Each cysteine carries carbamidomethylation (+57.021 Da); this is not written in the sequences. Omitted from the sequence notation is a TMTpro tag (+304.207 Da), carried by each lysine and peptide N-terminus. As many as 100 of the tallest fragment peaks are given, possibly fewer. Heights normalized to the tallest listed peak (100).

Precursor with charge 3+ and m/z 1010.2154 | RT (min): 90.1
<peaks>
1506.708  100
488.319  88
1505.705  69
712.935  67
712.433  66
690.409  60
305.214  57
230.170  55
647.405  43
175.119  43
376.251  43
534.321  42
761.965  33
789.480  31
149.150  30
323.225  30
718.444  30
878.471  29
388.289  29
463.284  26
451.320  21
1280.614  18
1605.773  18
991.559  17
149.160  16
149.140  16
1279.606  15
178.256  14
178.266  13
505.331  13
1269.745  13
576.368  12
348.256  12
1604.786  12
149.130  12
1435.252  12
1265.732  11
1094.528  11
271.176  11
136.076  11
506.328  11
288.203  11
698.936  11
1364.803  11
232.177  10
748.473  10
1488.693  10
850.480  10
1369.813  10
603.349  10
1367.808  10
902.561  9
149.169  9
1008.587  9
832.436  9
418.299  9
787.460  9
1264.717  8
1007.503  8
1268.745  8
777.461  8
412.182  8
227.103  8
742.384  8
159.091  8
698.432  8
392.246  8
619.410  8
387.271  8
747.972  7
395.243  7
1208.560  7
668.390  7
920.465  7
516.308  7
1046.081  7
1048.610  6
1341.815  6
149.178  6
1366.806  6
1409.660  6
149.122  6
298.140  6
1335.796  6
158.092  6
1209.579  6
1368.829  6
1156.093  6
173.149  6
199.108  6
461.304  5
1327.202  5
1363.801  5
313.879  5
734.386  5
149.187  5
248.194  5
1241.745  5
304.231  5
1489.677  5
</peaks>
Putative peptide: ASALACLKVPEANSSWMDTVIR selected as M+1
Confidence in the match: 0.90
Mods: only the fixed ones
Elemental formula: C120[13C]14H221N31[15N]4O39S2
Monoisotopic mass: 3026.6178 Da
Protein: Dihydrolipoyllysine-residue acetyltransferase component of pyruvate dehydrogenase complex, mitochondrial (Dlat, Q8BMF4)
Protein's organism: Mus musculus
Order not shown by the fragments: P10-E11, A12-N13
Labelled peaks: y1-17 158.092, imm(W) 159.091, y1 175.119, int PE-28 199.108, int PE 227.103, y2-17 271.176, y2 288.203, int PEA 298.140, cleaved tag 305.214, a1 348.256, b1 376.251, y3 387.271, int PEAN 412.182, b2 463.284, y4 488.319, a3 506.328, b3-18 516.308, b3 534.321, y5 603.349, a4 619.410, b4 647.405, b8^2+ 712.433, b8^2+ iso1 712.935, b5 718.444, y6 734.386, b9^2+ 761.965, int ACLK 777.461, a6 850.480, b6 878.471, y7 920.465, b7 991.559, y8 1007.503, b15-17^2+ 1046.081, y9 1094.528, y11 1279.606, y11 iso1 1280.614, y13 1505.705, y13 iso1 1506.708, y14 1604.786

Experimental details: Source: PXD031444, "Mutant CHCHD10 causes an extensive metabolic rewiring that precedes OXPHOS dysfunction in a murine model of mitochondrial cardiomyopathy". The specimen is from Mus musculus. Sample conditions: material: heart. Digestion protease: trypsin. Fragmentation was carried out by HCD, with Orbitrap Fusion Lumos as the instrument.